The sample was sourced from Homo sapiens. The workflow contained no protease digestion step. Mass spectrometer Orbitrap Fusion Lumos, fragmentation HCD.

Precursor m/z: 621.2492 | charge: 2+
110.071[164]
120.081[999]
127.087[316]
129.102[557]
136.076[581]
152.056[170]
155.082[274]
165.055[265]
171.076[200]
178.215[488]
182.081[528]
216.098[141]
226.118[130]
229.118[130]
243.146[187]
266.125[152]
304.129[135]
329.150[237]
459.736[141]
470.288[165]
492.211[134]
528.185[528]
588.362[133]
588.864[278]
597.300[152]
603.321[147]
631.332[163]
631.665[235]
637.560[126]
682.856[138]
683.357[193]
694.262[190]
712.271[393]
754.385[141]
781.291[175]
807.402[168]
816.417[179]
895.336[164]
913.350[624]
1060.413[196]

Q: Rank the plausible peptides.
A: HQM(ox)DPSSNFY
Confidence in the match: almost certain
Alternative assignments: none in contention

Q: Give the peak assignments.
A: imm H = 110.071, imm F = 120.081, imm Y = 136.076, y1 = 182.081, b2 = 266.125, y2 = 329.150, b4 = 528.185, b6-H2O = 694.262, b6 = 712.271, b7-H2O = 781.291, b8-H2O = 895.336, b8 = 913.350, b9 = 1060.413

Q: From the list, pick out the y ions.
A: y1 and y2.

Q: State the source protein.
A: Ras-GEF domain-containing family member 1B (RASGEF1B, Q0VAM2), residues 337 to 346.

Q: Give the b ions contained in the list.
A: b2, b4, b6, b8 and b9.

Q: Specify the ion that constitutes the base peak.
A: At m/z 120.081 the ion is imm F, which denotes the immonium ion of phenylalanine.